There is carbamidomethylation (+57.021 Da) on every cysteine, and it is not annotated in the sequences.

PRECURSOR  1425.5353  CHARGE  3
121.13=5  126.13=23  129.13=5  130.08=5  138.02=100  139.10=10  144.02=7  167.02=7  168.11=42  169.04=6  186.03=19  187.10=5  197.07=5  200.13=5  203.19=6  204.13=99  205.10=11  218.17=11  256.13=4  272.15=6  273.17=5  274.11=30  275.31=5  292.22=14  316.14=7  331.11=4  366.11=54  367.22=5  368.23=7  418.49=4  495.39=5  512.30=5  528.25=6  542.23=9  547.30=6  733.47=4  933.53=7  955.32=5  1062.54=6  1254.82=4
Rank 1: not identified
Precursor neutral mass: 4273.584 Da

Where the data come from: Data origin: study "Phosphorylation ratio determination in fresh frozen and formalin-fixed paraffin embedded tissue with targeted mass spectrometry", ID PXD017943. The specimen is from Homo sapiens. The sample: material: fresh frozen brain tissue; clinical group: normal brain. Instrument = Orbitrap Fusion Lumos. Fragments were measured at unit resolution, so match them within 0.5 m/z.